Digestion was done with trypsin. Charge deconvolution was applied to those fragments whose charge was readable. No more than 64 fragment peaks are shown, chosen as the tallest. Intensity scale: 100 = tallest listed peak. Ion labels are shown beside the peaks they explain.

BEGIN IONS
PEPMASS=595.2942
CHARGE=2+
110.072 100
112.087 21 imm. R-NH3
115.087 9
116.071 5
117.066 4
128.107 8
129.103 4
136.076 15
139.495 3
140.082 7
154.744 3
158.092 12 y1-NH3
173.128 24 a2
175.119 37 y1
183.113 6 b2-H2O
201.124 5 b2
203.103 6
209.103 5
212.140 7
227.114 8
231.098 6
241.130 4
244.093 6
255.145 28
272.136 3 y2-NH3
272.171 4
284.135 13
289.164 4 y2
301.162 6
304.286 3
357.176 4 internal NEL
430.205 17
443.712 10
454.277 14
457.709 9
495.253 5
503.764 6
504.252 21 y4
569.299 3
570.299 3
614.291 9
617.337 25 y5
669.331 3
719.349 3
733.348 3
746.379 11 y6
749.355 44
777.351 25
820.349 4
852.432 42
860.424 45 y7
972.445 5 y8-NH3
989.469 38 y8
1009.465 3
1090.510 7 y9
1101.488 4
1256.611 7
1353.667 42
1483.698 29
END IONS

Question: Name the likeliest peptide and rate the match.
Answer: VTENELNTNR
Reliability: very strong
Not ruled out: none close

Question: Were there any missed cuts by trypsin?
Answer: No.

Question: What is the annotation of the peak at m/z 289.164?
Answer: m/z 289.164: y2, the last 2 residues (NR), charge 1+.